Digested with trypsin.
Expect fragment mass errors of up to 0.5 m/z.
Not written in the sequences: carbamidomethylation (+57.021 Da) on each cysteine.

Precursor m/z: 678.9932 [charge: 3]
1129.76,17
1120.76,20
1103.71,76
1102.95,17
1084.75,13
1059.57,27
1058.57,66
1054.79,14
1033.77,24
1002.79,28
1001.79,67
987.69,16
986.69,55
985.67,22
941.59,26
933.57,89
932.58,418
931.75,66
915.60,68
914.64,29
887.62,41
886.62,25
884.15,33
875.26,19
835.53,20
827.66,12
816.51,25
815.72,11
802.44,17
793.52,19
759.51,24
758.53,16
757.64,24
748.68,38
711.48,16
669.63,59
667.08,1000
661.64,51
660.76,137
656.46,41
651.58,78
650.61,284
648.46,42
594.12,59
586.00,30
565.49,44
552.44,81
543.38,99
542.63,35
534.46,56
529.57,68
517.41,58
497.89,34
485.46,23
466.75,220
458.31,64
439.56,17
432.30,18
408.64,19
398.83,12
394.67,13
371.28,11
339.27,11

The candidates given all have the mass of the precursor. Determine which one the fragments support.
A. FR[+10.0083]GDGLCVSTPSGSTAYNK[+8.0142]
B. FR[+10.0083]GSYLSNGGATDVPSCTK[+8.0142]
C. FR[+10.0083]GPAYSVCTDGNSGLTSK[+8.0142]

FR[+10.0083]GDGLCVSTPSGSTAYNK[+8.0142], listed as A. The number of matched b and y ions is 20 for A, 6 for B and 6 for C.

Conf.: very strong, 99%
Peak annotations:
* 932.58 = y9
* 466.75 = y9^2
* 543.38 = b5
* 933.57 = y9 isotope
* 552.44 = b10^2
* 1103.71 = b10
* 915.60 = b8
* 517.41 = y10^2
* 656.46 = b6
* 884.15 = b17^2
* 816.51 = b7
* 485.46 = y4-H2O
* 835.53 = y8